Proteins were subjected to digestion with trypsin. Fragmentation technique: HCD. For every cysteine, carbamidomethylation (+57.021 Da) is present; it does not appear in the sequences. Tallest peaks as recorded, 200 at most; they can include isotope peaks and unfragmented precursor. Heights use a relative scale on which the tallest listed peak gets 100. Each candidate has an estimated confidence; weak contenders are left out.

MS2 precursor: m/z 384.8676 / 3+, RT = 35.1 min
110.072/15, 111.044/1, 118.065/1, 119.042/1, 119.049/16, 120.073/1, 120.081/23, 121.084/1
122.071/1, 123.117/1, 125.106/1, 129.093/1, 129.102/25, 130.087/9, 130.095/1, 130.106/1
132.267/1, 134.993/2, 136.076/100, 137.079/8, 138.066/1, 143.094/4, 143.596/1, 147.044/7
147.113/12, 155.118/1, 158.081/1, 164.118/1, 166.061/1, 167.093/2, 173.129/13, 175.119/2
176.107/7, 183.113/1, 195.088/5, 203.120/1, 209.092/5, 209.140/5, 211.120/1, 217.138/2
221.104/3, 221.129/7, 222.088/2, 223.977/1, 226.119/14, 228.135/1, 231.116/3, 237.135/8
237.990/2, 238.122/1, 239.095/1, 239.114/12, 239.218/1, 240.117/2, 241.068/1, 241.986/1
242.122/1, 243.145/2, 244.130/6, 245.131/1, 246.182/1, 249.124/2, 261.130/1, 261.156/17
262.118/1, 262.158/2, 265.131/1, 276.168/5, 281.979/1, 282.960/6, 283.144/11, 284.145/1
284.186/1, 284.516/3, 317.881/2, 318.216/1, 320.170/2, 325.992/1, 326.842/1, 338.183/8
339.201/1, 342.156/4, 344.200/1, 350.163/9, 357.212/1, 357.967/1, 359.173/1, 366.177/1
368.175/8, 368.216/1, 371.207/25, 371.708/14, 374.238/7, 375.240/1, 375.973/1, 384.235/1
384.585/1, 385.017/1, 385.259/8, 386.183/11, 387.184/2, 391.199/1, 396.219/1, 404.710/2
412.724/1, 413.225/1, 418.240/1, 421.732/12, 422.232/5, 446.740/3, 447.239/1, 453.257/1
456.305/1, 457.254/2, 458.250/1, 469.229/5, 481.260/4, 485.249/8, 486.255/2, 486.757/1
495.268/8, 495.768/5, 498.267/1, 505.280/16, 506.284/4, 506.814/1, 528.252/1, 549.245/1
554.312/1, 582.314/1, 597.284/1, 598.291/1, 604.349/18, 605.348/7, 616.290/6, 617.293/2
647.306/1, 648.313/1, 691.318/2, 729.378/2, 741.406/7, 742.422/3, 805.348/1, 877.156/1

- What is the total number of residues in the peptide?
  9 residues.

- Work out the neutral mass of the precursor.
  Computed: 1151.581 Da. Method: (m/z − 1.00728) × 3.

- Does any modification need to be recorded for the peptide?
  Negative.

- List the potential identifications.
  YFTHVMINK - firm, 99%

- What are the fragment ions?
  147.11 y1, 261.16 y2, 374.24 y3, 505.28 y4, 604.35 y5, 741.41 y6, 371.21 y6++, 421.73 y7++, 495.27 y8++, 549.25 b4, 129.10 y1-H2O, 130.09 y1-NH3, 243.15 y2-H2O, 244.13 y2-NH3, 357.21 y3-NH3, 412.72 y7-H2O++, 283.14 a2, 203.12 internal-VM-CO, 209.14 internal-HV-CO, 211.12 internal-TH-CO, 217.14 internal-MI-CO, 221.10 internal-TH-H2O, 221.13 internal-FT-CO, 228.14 internal-IN, 231.12 internal-VM, 237.14 internal-HV, 239.11 internal-TH, 245.13 internal-MI, 249.12 internal-FT, 320.17 internal-THV-H2O, 338.18 internal-THV, 344.20 internal-VMI, 359.17 internal-MIN, 368.18 internal-HVM, 386.18 internal-FTH, 481.26 internal-HVMI, 485.25 internal-FTHV, 110.07 H immonium, 120.08 F immonium, 136.08 Y immonium, 121.08 F immonium iso1, 130.11 y1-H2O iso1, 137.08 Y immonium iso1, 240.12 internal-TH iso1, 262.16 y2 iso1, 284.15 a2 iso1, 371.71 y6++ iso1, 375.24 y3 iso1, 387.18 internal-FTH iso1, 422.23 y7++ iso1, 486.26 internal-FTHV iso1, 495.77 y8++ iso1, 506.28 y4 iso1, 605.35 y5 iso1

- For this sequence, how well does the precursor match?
  The calculated m/z equals 384.8672; accordingly, the error equals +1.1 ppm.

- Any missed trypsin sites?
  Zero.

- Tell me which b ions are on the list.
  b4.

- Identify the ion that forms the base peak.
  m/z 136.076: Y immonium, the immonium ion of tyrosine.